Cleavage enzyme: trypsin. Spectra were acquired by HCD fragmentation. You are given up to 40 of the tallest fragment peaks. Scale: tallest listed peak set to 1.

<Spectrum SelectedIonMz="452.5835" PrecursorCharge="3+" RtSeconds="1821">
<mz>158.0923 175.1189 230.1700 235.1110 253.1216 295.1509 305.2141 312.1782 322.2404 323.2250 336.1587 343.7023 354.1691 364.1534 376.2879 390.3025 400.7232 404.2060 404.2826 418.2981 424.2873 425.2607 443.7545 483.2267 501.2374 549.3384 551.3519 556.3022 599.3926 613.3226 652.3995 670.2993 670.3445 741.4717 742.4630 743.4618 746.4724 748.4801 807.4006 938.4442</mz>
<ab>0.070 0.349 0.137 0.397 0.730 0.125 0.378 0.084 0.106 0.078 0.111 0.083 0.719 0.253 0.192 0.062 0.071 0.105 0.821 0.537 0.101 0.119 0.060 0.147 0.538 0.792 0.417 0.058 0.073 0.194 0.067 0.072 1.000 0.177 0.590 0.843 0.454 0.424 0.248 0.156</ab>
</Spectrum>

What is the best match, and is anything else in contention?
1. [+304.2071]-IMHGGMIHR [0.99]

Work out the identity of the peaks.
| m/z | ion |
|---|---|
| 158.0923 | y1-NH3 |
| 175.1189 | y1 |
| 295.1509 | y2-NH3 |
| 305.2141 | cleaved tag |
| 312.1782 | y2 |
| 343.7023 | b3++ |
| 390.3025 | a1 |
| 400.7232 | b5++ |
| 404.2060 | y7++ |
| 418.2981 | b1 |
| 425.2607 | y3 |
| 549.3384 | b2 |
| 556.3022 | y4 |
| 613.3226 | y5 |
| 670.3445 | y6 |
| 807.4006 | y7 |
| 938.4442 | y8 |

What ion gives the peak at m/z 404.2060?
mz=404.2060; ion=y7++; description=the last 7 residues (HGGMIHR), charge 2+